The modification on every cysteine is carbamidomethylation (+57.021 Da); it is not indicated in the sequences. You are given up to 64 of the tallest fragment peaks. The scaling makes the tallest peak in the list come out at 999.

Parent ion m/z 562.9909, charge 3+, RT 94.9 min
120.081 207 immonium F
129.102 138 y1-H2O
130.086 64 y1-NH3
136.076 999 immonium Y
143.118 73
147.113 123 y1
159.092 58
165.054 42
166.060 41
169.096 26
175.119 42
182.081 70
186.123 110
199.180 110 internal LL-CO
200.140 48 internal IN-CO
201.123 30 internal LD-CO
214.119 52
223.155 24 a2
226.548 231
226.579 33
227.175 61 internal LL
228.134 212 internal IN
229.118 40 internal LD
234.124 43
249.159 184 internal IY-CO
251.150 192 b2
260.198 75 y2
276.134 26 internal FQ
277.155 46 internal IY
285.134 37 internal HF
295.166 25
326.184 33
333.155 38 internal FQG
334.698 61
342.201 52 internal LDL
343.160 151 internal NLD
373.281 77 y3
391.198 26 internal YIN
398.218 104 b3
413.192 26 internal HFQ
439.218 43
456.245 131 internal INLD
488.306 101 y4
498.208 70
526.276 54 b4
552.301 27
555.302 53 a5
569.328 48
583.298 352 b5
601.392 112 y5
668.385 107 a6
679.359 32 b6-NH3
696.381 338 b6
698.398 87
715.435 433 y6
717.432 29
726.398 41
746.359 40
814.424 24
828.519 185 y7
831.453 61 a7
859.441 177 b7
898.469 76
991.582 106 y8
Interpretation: LHFQGIYINLDLLK, very high
Chemical formula: C81H127N19O20
Calculated mass: 1685.9505 Da
Explained intensity: 79%
Bond coverage: 12 of 13
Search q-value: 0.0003
Source protein: ABC-type sugar transport system, periplasmic component (Ferpe_0452, H9UAP9)
Taxon: Fervidobacterium pennivorans
Precursor neutral mass: 1685.951 Da
Residues whose order the peaks leave open: L1-H2

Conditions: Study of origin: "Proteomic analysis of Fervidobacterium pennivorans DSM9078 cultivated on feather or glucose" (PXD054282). Sample: Fervidobacterium pennivorans DSM 9078. The study asks which enzymes the thermophilic anaerobe Fervidobacterium pennivorans DSM 9078 uses to degrade chicken feather keratin. Cells were grown with feather or glucose as the sole carbon source, and both the cellular proteome and the exoproteome were analysed by label-free shotgun proteomics. Experimental condition: strain: DSM 9078; genome: CP003260. enzyme=trypsin. Spectra from Orbitrap Exploris 480.